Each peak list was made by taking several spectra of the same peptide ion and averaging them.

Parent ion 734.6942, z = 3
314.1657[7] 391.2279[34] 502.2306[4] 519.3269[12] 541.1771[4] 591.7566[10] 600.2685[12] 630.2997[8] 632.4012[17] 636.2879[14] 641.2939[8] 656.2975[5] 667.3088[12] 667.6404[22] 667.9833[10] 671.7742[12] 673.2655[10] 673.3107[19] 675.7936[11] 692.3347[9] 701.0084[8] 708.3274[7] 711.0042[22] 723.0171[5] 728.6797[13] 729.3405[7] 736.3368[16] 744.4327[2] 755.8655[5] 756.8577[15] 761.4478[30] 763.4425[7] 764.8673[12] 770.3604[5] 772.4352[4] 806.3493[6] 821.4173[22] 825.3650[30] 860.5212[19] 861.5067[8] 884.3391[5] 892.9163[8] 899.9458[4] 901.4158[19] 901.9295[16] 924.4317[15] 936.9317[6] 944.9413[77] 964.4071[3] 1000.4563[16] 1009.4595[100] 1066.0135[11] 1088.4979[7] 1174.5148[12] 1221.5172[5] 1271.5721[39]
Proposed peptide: ALESC[+57.0215]LQHENC[+57.0215]VEIKPFK (firm)
Matched intensity: 62%
Peak assignments:
314.17: b(3)
391.23: y(3)
502.23: internal C[+57.0215]VEI
519.33: y(4)
541.18: internal HENC[+57.0215]
591.76: b(10)^2
630.30: y(15)^3
632.40: y(5)
656.30: b(6)-H2O
671.77: b(11)^2
673.31: y(16)^3
692.33: y(11)-NH3^2
711.00: y(17)^3
728.68: precursor-H2O^3
744.43: y(6)-NH3
755.87: y(12)-H2O^2
761.45: y(6)
764.87: y(12)^2
821.42: y(13)^2
860.52: y(7)
892.92: y(14)-NH3^2
901.42: y(14)^2
901.93: y(14)^2 13C
944.94: y(15)^2
1000.46: y(16)-H2O^2
1009.46: y(16)^2
1066.01: y(17)^2

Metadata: The biological source of the sample is Zea mays. Ion dissociation was performed by CID.